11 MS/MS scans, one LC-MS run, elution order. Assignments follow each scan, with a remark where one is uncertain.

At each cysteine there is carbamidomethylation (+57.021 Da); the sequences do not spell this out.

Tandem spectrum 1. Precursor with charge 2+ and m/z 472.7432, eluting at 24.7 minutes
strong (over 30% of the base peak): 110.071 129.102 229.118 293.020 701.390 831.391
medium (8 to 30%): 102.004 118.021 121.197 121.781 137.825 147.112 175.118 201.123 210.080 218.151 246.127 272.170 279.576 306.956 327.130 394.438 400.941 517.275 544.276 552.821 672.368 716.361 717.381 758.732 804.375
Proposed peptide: LDAQNQQK (prob. 80%)
Marked peaks: 129.102 (y1-H2O); 147.112 (y1); 201.123 (a2); 229.118 (b2); 517.275 (y4); 716.361 (y6); 831.391 (y7)

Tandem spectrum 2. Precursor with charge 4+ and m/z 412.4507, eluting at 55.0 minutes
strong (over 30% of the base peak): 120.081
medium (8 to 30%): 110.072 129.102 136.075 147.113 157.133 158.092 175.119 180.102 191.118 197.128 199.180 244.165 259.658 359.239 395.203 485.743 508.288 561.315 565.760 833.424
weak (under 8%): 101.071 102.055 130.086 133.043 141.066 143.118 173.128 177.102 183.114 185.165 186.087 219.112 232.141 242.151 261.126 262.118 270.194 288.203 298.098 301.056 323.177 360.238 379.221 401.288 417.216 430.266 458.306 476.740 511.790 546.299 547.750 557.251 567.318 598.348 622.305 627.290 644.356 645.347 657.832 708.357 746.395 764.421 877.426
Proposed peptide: AFNALCHSTHLYGR (prob. 99%)
Marked peaks: 110.072 (immonium H); 120.081 (immonium F); 133.043 (immonium C(cam)); 136.075 (immonium Y); 158.092 (y1-NH3); 175.119 (y1); 186.087 (internal NA); 191.118 (a2); 219.112 (b2); 232.141 (y2); 262.118 (internal FN); 298.098 (internal CH); 323.177 (y5^2); 395.203 (y3); 417.216 (y7^2); 476.740 (y8-H2O^2); 485.743 (y8^2); 508.288 (y4); 557.251 (y9-NH3^2); 565.760 (y9^2); 622.305 (y10^2); 645.347 (y5); 746.395 (y6); 833.424 (y7)

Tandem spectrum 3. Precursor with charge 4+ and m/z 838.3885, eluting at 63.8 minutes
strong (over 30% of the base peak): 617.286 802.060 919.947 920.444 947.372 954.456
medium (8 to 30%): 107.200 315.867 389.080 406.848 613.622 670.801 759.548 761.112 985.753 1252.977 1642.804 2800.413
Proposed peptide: KCEAEEAEPPAATQPQTSETQISHLPESER (prob. 60%)
Marked peaks: 613.622 (y16^3); 617.286 (y5); 802.060 (y22^3); 919.947 (y16^2); 920.444 (y16^2 iso1); 947.372 (b8); 954.456 (y8)

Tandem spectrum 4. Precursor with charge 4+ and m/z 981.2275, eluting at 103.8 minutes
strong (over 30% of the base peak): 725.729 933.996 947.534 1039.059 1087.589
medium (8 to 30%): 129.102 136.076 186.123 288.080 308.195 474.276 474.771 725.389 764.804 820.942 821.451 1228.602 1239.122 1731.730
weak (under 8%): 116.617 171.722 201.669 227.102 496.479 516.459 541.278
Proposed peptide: not identified

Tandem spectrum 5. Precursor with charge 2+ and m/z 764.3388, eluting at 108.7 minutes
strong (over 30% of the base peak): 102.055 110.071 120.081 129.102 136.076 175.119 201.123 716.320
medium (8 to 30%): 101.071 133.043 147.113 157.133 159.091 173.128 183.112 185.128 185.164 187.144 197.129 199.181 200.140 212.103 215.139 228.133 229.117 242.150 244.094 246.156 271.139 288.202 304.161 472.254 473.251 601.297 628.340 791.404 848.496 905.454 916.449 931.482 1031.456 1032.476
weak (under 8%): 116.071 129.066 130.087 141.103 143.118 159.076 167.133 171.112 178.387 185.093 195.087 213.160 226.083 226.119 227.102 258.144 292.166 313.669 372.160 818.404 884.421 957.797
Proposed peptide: unidentified

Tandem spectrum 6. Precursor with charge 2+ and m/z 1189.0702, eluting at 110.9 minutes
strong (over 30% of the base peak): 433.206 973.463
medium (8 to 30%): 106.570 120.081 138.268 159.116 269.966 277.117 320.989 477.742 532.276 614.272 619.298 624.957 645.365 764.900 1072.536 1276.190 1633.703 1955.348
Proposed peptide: GVFEVIVDQSACVPQESVEER (prob. 90%)
Marked peaks: 120.081 (immonium F); 277.117 (internal FE); 433.206 (b4); 532.276 (b5); 619.298 (y5); 645.365 (b6); 973.463 (y8); 1072.536 (y9); 1633.703 (y14)

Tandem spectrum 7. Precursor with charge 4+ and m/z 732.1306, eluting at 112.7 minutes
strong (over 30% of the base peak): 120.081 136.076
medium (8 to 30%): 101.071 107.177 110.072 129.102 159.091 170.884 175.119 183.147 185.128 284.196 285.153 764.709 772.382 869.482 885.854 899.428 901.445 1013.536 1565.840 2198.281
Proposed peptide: unknown

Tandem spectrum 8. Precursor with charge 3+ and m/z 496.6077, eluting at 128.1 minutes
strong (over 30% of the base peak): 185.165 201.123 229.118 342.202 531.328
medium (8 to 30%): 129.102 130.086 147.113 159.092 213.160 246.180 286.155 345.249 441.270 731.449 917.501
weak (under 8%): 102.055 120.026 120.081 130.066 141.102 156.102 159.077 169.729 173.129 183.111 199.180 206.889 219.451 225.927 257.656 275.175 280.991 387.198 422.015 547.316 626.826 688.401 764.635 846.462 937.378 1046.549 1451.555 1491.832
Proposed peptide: DILVEADSLWVVK with an M+1 precursor (prob. 90%)
Marked peaks: 102.055 (immonium E); 129.102 (y1-H2O); 130.086 (y1-NH3); 147.113 (y1); 159.092 (immonium W); 173.129 (y3^2); 185.165 (internal LV-CO); 201.123 (a2); 213.160 (internal LV); 229.118 (b2); 246.180 (y2); 257.656 (y4-NH3^2); 286.155 (internal WV); 342.202 (b3); 345.249 (y3); 441.270 (b4); 531.328 (y4); 731.449 (y6); 846.462 (y7); 917.501 (y8); 1046.549 (y9)

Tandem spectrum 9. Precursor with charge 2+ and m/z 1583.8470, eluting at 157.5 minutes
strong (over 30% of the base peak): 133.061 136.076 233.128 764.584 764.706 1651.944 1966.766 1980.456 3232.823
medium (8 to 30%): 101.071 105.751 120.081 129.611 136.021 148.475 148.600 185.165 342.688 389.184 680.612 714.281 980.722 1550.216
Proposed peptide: not identified

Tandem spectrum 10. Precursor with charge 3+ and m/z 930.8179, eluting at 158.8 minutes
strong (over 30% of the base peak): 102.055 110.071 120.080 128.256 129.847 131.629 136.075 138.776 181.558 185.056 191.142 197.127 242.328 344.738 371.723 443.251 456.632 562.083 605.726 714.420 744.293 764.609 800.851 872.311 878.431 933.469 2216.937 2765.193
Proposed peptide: no reliable match

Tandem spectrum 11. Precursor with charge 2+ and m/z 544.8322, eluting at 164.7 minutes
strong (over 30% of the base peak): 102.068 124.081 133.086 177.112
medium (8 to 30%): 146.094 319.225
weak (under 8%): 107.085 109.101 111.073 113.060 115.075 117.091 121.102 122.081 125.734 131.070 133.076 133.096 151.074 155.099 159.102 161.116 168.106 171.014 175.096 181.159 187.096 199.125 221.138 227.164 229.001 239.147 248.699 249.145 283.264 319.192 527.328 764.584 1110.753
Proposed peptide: no peptide assigned

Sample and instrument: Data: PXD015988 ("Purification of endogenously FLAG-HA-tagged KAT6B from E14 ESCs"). Sample source (organism): Mus musculus. Experimental condition: strain: E14 embryonic stem cells; material: nuclear extract; genotype: endogenous N-terminal FLAG-HA-tagged Kat6b; treatment: FLAG affinity purification, bait KAT6B; extract: anti-FLAG pull-down eluate, in-gel trypsin digest. Peptides were produced with trypsin as the protease. Note that the data were acquired on Orbitrap Fusion Lumos with HCD fragmentation.